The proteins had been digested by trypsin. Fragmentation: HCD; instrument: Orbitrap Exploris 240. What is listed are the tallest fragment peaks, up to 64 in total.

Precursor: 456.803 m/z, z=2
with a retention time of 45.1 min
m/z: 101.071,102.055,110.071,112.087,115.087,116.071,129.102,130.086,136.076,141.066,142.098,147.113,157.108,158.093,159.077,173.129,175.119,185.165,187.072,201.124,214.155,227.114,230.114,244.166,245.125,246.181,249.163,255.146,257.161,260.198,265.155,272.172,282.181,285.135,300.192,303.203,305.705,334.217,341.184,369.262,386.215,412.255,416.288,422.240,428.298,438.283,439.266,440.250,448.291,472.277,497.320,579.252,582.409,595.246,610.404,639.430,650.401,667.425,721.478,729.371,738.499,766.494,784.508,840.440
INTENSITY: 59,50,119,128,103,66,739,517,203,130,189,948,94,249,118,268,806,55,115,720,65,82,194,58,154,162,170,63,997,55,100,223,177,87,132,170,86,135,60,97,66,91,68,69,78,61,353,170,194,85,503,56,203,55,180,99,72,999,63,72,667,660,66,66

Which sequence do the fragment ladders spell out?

Precursor m/z 456.803 at 2+ works out to 911.591 Da neutral mass.

Beginning at water plus a proton (19.018), read the y ions from the C-terminus:
y1 147.113: +128.095 = K
y2 246.181: +99.068 = V
y3 303.203: +57.022 = G
y4 416.288: +113.085 = L/I
Remaining mass between the last y ion and MH+: 496.31 = a stretch that the mass alone does not identify

b ladder as read from the N-terminus, with a proton (1.007) as the base:
b? 369.262: +368.255 = a stretch that the mass alone does not identify
b? 497.320: +128.058 = Q
b? 610.404: +113.084 = L/I
b? 667.425: +57.021 = G
b? 766.494: +99.069 = V
Going from the last b ion to the whole peptide (MH+ minus water): 128.09 = K

Sequence with mass gaps: <368.255>QLGVK. Read L as L or I.

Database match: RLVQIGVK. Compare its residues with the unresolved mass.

368.255: RLV, 368.254 by calculation
Whole peptide: calculated 911.592 Da, measured 911.591.

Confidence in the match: confident, 98%
Assignments:
147.113 y_1+
246.181 y_2+
303.203 y_3+
416.288 y_4+
369.262 b_3+
497.320 b_4+
249.163 b_4++
610.404 b_5+
305.705 b_5++
667.425 b_6+
334.217 b_6++
766.494 b_7+
129.102 y_1-H2O+
130.086 y_1-NH3+
650.401 b_6-NH3+
582.409 a_5+
639.430 a_6+
738.499 a_7+
448.291 precursor-NH3++
101.071 immonium Q
112.087 immonium R-NH3